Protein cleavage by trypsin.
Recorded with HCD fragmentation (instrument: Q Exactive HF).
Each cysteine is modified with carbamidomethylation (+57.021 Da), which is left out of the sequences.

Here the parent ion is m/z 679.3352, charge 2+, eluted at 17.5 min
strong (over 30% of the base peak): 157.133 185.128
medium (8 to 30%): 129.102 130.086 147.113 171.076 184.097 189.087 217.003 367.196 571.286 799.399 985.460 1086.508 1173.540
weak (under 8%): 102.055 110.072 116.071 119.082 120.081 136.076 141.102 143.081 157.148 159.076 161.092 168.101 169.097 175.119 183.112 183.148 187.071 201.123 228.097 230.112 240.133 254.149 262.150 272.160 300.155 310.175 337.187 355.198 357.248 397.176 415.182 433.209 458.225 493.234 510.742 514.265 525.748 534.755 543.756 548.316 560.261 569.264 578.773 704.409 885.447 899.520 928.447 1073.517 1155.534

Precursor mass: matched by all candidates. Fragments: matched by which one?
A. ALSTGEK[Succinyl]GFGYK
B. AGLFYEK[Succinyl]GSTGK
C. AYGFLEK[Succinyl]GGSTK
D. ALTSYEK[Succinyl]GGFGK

A - ALSTGEK[Succinyl]GFGYK.

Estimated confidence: 99%
Peaks accounted for:
E immonium: 102.055
F immonium: 120.081
y1-H2O+: 129.102
y1-NH3+: 130.086
Y immonium: 136.076
y1+: 147.113
a2+: 157.133
int TG: 159.076
int ST-CO: 161.092
int ST-H2O: 171.076
int LS-H2O: 183.112
b2+: 185.128
int GE: 187.071
int ST: 189.087
int LS: 201.123
b3-H2O+: 254.149
b3+: 272.160
y2+: 310.175
b4-H2O+: 355.198
y3+: 367.196
int GEK[Succinyl]: 415.182
int K[Succinyl]GF: 433.209
y8++: 493.234
y4+: 514.265
y9-H2O++: 534.755
y9++: 543.756
y5+: 571.286
y6+: 799.399
y7+: 928.447
y8+: 985.460
y9+: 1086.508
y10-H2O+: 1155.534
y10+: 1173.540